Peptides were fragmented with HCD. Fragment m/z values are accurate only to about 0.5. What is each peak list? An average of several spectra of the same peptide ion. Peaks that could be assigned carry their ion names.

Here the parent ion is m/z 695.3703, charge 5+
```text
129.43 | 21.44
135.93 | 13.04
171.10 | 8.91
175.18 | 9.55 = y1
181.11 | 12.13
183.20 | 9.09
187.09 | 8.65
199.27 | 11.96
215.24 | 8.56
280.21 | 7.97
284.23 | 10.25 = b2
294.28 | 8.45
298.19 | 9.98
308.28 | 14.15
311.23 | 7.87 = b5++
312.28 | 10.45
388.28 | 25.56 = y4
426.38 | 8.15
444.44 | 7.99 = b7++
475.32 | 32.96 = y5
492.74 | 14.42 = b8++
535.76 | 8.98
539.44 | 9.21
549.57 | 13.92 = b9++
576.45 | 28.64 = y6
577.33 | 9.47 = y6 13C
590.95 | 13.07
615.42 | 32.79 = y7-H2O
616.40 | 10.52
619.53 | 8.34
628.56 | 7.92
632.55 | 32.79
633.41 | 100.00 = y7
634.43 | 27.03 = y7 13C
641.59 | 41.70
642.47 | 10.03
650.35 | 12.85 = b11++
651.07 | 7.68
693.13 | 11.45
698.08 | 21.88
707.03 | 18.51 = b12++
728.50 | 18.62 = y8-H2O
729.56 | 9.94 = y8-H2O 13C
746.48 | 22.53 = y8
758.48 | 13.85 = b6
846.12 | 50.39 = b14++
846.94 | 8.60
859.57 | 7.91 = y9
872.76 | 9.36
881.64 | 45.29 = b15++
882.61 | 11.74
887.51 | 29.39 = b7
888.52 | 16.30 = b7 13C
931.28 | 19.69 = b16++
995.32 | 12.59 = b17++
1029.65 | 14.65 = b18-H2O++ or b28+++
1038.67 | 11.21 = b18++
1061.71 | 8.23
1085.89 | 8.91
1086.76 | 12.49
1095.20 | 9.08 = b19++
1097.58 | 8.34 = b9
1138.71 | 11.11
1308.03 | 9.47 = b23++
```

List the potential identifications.
PWAHEHEPLTTLYDAVQSIKPTVLIGTSGVGR
Certainty: high, 99%